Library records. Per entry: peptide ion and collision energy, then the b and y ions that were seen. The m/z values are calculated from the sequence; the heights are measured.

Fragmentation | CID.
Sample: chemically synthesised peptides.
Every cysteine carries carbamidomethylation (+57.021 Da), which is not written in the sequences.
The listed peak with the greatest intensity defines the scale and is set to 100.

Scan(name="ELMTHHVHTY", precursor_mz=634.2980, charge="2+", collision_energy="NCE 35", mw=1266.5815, peakList={
    182.081: (5.5, "y1"),
    243.134: (20.3, "b2"),
    283.129: (57.5, "y2"),
    328.661: (0.5, "y5(2+)"),
    374.174: (10.0, "b3"),
    375.174: (2.1, "b6(2+)"),
    397.191: (12.5, "y6(2+)"),
    420.188: (73.6, "y3"),
    447.714: (12.3, "y7(2+)"),
    475.222: (17.2, "b4"),
    493.237: (85.1, "b8(2+)"),
    513.235: (100.0, "y8(2+)"),
    519.256: (59.9, "y4"),
    543.761: (96.4, "b9(2+)"),
    569.777: (40.6, "y9(2+)"),
    612.281: (49.4, "b5"),
    656.315: (64.1, "y5"),
    749.340: (35.3, "b6"),
    793.374: (52.4, "y6"),
    848.408: (90.0, "b7"),
    894.422: (39.2, "y7"),
    985.467: (49.1, "b8"),
    1025.462: (20.2, "y8"),
    1086.515: (2.1, "b9"),
    1138.546: (0.5, "y9")
})

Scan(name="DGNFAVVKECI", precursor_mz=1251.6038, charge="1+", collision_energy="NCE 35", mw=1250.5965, peakList={
    421.175: (1.3, "y3"),
    434.167: (2.1, "b4"),
    505.204: (3.6, "b5"),
    549.270: (51.3, "y4"),
    604.273: (15.9, "b6"),
    648.339: (45.9, "y5"),
    703.341: (16.1, "b7"),
    747.407: (14.0, "y6"),
    818.444: (8.0, "y7"),
    831.436: (5.2, "b8"),
    960.479: (100.0, "b9"),
    965.512: (7.5, "y8"),
    1079.555: (5.0, "y9"),
    1120.509: (45.6, "b10"),
    1136.577: (64.6, "y10")
})

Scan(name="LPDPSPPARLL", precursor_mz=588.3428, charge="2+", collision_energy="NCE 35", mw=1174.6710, peakList={
    211.144: (4.2, "b2"),
    245.186: (2.4, "y2"),
    285.192: (2.2, "y5(2+)"),
    326.171: (38.6, "b3"),
    333.719: (40.5, "y6(2+)"),
    377.235: (3.3, "y7(2+)"),
    401.287: (3.4, "y3"),
    423.224: (2.3, "b4"),
    425.761: (48.1, "y8(2+)"),
    466.253: (10.2, "b9(2+)"),
    472.324: (2.8, "y4"),
    483.274: (13.5, "y9(2+)"),
    510.256: (21.7, "b5"),
    522.795: (23.2, "b10(2+)"),
    531.801: (54.5, "y10(2+)"),
    569.377: (14.0, "y5"),
    607.309: (1.3, "b6"),
    666.430: (61.5, "y6"),
    704.361: (0.1, "b7"),
    753.462: (10.7, "y7"),
    775.398: (2.1, "b8"),
    850.515: (100.0, "y8"),
    931.500: (1.7, "b9"),
    965.541: (22.8, "y9"),
    1044.584: (1.0, "b10"),
    1062.594: (1.8, "y10")
})

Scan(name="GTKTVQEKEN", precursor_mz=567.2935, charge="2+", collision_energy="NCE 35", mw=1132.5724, peakList={
    244.147: (32.0, "b5(2+)"),
    262.103: (7.6, "y2"),
    287.171: (13.3, "b3"),
    373.688: (9.0, "y6(2+)"),
    388.219: (31.5, "b4"),
    390.198: (31.6, "y3"),
    487.287: (88.6, "b5"),
    488.259: (54.2, "y8(2+)"),
    501.267: (100.0, "b9(2+)"),
    519.241: (33.4, "y4"),
    538.783: (9.3, "y9(2+)"),
    615.346: (14.2, "b6"),
    647.299: (45.6, "y5"),
    744.389: (32.9, "b7"),
    746.368: (40.4, "y6"),
    847.416: (77.0, "y7"),
    872.484: (62.0, "b8"),
    1001.526: (5.6, "b9")
})

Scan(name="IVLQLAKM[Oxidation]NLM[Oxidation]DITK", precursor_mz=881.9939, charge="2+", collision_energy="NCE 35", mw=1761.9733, peakList={
    248.160: (0.1, "y2"),
    326.244: (0.6, "b3"),
    361.245: (1.5, "y3"),
    425.721: (0.1, "y7(2+)"),
    454.302: (1.3, "b4"),
    457.281: (0.3, "b8(2+)"),
    476.271: (1.0, "y4"),
    514.302: (0.9, "b9(2+)"),
    563.286: (0.3, "y9(2+)"),
    567.386: (1.9, "b5"),
    570.844: (0.3, "b10(2+)"),
    623.307: (1.0, "y5"),
    638.424: (1.9, "b6"),
    644.362: (0.5, "b11(2+)"),
    655.346: (0.9, "y11(2+)"),
    701.875: (2.0, "b12(2+)"),
    719.376: (0.5, "y12(2+)"),
    736.391: (1.4, "y6"),
    766.519: (0.8, "b7"),
    775.918: (3.1, "y13(2+)"),
    808.941: (3.9, "b14(2+)"),
    825.452: (1.6, "y14(2+)"),
    850.434: (100.0, "y7"),
    913.554: (0.7, "b8"),
    997.469: (2.9, "y8"),
    1027.597: (0.9, "b9"),
    1125.564: (1.8, "y9"),
    1140.681: (1.2, "b10"),
    1196.601: (2.8, "y10"),
    1287.716: (0.5, "b11"),
    1309.685: (1.5, "y11"),
    1402.743: (2.1, "b12"),
    1437.744: (0.4, "y12"),
    1515.827: (2.0, "b13"),
    1550.828: (0.1, "y13"),
    1616.875: (0.6, "b14")
})

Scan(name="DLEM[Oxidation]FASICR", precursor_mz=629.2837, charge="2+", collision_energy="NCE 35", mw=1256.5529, peakList={
    229.118: (7.5, "b2"),
    335.150: (50.2, "y2"),
    358.161: (8.0, "b3"),
    377.189: (0.6, "y6(2+)"),
    448.234: (28.4, "y3"),
    450.707: (4.1, "y7(2+)"),
    505.196: (20.2, "b4"),
    515.228: (46.9, "y8(2+)"),
    535.266: (100.0, "y4"),
    571.770: (2.4, "y9(2+)"),
    606.303: (55.4, "y5"),
    652.265: (23.9, "b5"),
    723.302: (60.4, "b6"),
    753.371: (38.2, "y6"),
    810.334: (15.5, "b7"),
    900.407: (30.3, "y7"),
    923.418: (14.5, "b8"),
    1029.449: (10.5, "y8"),
    1083.448: (7.9, "b9")
})

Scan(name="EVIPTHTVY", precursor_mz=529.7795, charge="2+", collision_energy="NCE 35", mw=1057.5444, peakList={
    182.081: (27.2, "y1"),
    229.118: (16.7, "b2"),
    260.132: (0.2, "y4(2+)"),
    281.150: (0.9, "y2"),
    339.184: (0.1, "b6(2+)"),
    342.202: (13.1, "b3"),
    359.182: (54.7, "y6(2+)"),
    382.197: (2.7, "y3"),
    389.708: (0.6, "b7(2+)"),
    415.724: (11.6, "y7(2+)"),
    439.243: (14.8, "b8(2+)"),
    439.255: (14.8, "b4"),
    465.258: (1.1, "y8(2+)"),
    519.256: (0.9, "y4"),
    540.303: (0.1, "b5"),
    620.304: (1.6, "y5"),
    677.362: (0.4, "b6"),
    717.357: (100.0, "y6"),
    778.409: (0.7, "b7"),
    830.441: (16.0, "y7"),
    877.478: (21.4, "b8"),
    929.509: (0.1, "y8")
})

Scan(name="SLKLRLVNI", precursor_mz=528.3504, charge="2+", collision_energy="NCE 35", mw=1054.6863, peakList={
    201.123: (7.4, "b2"),
    246.145: (18.6, "y2"),
    299.705: (1.2, "b5(2+)"),
    329.218: (2.3, "b3"),
    345.213: (2.7, "y3"),
    356.247: (2.2, "b6(2+)"),
    405.782: (18.6, "b7(2+)"),
    428.292: (100.0, "y7(2+)"),
    442.302: (11.6, "b4"),
    458.297: (1.9, "y4"),
    462.803: (35.8, "b8(2+)"),
    484.834: (6.0, "y8(2+)"),
    598.404: (10.5, "b5"),
    614.398: (28.4, "y5"),
    711.488: (11.0, "b6"),
    727.482: (57.1, "y6"),
    810.556: (60.2, "b7"),
    855.577: (28.7, "y7"),
    924.599: (4.9, "b8"),
    968.661: (0.1, "y8")
})